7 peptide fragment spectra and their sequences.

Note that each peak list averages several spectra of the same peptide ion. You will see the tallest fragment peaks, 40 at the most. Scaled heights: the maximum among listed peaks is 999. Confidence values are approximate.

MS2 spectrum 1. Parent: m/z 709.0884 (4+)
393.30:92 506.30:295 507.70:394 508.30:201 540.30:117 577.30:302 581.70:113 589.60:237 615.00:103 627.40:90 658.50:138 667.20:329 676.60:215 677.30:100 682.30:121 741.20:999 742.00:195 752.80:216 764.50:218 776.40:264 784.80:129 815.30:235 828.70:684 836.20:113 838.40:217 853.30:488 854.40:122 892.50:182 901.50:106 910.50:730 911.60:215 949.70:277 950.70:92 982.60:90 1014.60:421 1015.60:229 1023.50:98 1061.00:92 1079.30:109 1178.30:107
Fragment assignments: 393.30 -> y3; 506.30 -> y4; 507.70 -> y9²⁺; 540.30 -> b8²⁺; 577.30 -> y5; 677.30 -> b5; 741.20 -> y13²⁺; 784.80 -> y14²⁺; 828.70 -> y15²⁺; 901.50 -> b15-H2O²⁺; 910.50 -> b15²⁺; 1014.60 -> y9; 1015.60 -> y9 13C; 1079.30 -> y19²⁺ or b8; 1178.30 -> b9
Rank 1: EC(cam)SHYC(cam)ELVSSPEQIPQVLAIAM(ox)R
Confidence in the match: fairly high
Other contenders: none close
Modifications: carbamidomethylation on C2, carbamidomethylation on C6 and oxidation on M23; Share of listed intensity explained: 51%

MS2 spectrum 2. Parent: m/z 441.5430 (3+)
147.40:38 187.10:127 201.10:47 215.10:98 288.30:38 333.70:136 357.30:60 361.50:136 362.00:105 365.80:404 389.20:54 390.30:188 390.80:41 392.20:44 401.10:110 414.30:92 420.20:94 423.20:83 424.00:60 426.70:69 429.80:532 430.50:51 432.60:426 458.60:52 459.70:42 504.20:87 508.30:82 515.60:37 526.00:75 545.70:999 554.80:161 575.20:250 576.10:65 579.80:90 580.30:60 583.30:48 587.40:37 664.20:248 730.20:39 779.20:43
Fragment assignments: 187.10 -> a2; 215.10 -> b2; 288.30 -> y5²⁺; 361.50 -> y6²⁺; 365.80 -> b7-H2O²⁺; 389.20 -> y3; 390.30 -> y7²⁺; 401.10 -> b8-H2O²⁺; 458.60 -> b9-H2O²⁺; 504.20 -> y4; 545.70 -> y10-H2O²⁺; 554.80 -> y10²⁺; 575.20 -> y5; 576.10 -> y5 13C; 579.80 -> b11-H2O²⁺; 583.30 -> b6-H2O; 730.20 -> b7-H2O; 779.20 -> y7
Rank 1: DVDTLGM(ox)ADIEK
Confidence in the match: high
Other contenders: none close
Modifications: oxidation on M7; Share of listed intensity explained: 55%

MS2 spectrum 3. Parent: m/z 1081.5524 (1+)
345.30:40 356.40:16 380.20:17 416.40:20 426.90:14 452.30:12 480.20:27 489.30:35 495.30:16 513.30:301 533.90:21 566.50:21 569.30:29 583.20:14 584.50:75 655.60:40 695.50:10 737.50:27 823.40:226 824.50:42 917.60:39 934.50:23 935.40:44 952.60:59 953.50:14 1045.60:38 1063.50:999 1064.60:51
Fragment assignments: 480.20 -> b5-H2O; 513.30 -> y5; 584.50 -> y6; 823.40 -> y9; 824.50 -> y9 13C; 917.60 -> b10-H2O; 952.60 -> y10; 953.50 -> y10 13C; 1063.50 -> precursor-H2O
Rank 1: EEPAAAPAPTK
Confidence in the match: high
Other contenders: none close
Modifications: none; Share of listed intensity explained: 78%

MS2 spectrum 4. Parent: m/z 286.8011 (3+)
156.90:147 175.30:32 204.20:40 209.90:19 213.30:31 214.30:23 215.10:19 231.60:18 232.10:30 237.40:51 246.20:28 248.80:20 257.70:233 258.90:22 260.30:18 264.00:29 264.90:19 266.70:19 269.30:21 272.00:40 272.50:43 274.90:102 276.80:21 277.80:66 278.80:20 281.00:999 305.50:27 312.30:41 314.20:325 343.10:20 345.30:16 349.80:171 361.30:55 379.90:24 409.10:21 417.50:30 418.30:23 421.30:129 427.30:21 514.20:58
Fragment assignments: 156.90 -> y2²⁺; 175.30 -> y1; 232.10 -> b2; 257.70 -> y4²⁺; 281.00 -> precursor-H2O³⁺; 312.30 -> y2; 314.20 -> y5²⁺; 349.80 -> y6²⁺; 427.30 -> y3; 514.20 -> y4
Rank 1: C(cam)AISDHR
Confidence in the match: high
Other contenders: none close
Modifications: carbamidomethylation on C1; Share of listed intensity explained: 67%

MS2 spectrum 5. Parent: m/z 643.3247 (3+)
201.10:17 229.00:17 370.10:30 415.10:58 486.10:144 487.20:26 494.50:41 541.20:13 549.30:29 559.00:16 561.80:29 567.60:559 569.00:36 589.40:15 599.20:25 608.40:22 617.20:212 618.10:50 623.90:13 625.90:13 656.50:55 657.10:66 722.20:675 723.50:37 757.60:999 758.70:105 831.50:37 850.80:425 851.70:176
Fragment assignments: 415.10 -> b3; 486.10 -> b4; 487.20 -> b4 13C; 567.60 -> y14³⁺; 617.20 -> b5; 618.10 -> b5 13C; 656.50 -> y11²⁺; 722.20 -> y12²⁺; 757.60 -> y13²⁺; 831.50 -> y7; 850.80 -> y14²⁺
Rank 1: DLWAMPVQRPYNPNAR
Confidence in the match: fairly high
Other contenders: none close
Modifications: none; Share of listed intensity explained: 82%

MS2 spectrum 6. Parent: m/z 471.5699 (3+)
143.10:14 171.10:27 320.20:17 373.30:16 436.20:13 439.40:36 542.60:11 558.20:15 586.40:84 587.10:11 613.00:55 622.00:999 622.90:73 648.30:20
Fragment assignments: 171.10 -> b2; 586.40 -> y10²⁺; 613.00 -> y11-H2O²⁺; 622.00 -> y11²⁺; 648.30 -> y5
Rank 1: AVASTHVVC(cam)DPTR
Confidence in the match: fairly high
Other contenders: none close
Modifications: carbamidomethylation on C9; Share of listed intensity explained: 85%

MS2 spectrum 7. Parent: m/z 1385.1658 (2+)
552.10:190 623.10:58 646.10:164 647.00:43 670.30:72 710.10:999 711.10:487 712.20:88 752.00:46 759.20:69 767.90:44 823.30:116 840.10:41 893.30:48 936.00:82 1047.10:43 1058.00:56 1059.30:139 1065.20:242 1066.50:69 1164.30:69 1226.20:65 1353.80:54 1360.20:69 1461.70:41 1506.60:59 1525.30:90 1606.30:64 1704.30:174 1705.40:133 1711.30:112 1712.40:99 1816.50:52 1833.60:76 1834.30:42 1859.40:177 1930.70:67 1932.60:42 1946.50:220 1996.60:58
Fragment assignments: 552.10 -> y4; 623.10 -> y5; 670.30 -> b6; 710.10 -> y6; 711.10 -> y6 13C; 752.00 -> b7-NH3; 823.30 -> y7 or b8-NH3; 840.10 -> b8; 893.30 -> b9-H2O; 936.00 -> y8; 1065.20 -> y9; 1164.30 -> y10; 1226.20 -> b12-H2O; 1506.60 -> b14; 1525.30 -> y13; 1816.50 -> b17-NH3; 1833.60 -> b17; 1946.50 -> b18
Rank 1: DQIIEAVAAM(ox)SVM(ox)DVVELISAM(ox)EEK
Confidence in the match: fairly high
Other contenders: none close
Modifications: oxidation on M10, oxidation on M13 and oxidation on M22; Share of listed intensity explained: 62%

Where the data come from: The sample was taken from Escherichia coli. MS/MS fragmentation: CID. Expect fragment mass errors of up to 0.5 m/z.